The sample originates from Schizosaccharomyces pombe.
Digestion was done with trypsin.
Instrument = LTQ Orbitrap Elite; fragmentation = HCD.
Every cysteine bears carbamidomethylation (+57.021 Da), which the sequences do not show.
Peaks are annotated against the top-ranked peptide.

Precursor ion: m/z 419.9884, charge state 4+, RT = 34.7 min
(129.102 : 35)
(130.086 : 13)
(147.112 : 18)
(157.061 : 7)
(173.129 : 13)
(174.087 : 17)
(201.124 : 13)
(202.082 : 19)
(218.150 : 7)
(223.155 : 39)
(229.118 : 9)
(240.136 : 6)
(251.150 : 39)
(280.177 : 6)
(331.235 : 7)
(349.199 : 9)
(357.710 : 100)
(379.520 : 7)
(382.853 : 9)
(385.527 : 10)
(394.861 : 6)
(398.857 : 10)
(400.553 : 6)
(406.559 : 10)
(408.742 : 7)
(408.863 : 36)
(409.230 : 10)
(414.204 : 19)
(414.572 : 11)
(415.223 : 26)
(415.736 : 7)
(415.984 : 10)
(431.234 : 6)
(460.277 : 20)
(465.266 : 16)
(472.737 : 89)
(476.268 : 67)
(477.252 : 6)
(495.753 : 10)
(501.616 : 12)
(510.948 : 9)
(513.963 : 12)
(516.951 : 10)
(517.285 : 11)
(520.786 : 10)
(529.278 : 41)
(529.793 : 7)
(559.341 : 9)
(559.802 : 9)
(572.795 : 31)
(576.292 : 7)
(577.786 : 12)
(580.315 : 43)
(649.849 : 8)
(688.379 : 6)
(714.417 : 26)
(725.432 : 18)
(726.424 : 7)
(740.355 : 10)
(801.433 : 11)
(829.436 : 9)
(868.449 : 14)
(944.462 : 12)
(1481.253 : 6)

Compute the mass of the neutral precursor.
1675.924 Da, found by subtracting 1.00728 from the m/z and multiplying the difference by 4.

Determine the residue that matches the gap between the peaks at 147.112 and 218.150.
It works out to 71.038, which fits alanine (A) (residue mass 71.037).

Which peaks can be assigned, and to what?
y1 (147.112), y2 (218.150), y3 (331.235), y4 (460.277), y5 (559.341), y5 2+ (280.177), y7 2+ (408.742), y12 3+ (476.268), y13 3+ (513.963), b2 (251.150), b7 2+ (431.234), b8 2+ (495.753), b9 2+ (559.802), b10 3+ (406.559), b13 3+ (510.948), y1-H2O (129.102), y1-NH3 (130.086), y2-NH3 (201.124), y9-NH3 2+ (529.278), b6-H2O 2+ (357.710), a2 (223.155), p-NH3 4+ (415.736), internal-VE (229.118), internal-PVREEE (740.355), p-NH3 4+ M+1 (415.984)

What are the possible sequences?
HIPVREEEKVELAK
Assignment confidence: very high

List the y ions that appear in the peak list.
y1, y2, y3, y4, y5, y7, y12 and y13.

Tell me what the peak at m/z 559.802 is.
Assignment for m/z 559.802: b9 2+, i.e. the first 9 residues (HIPVREEEK), charge 2+.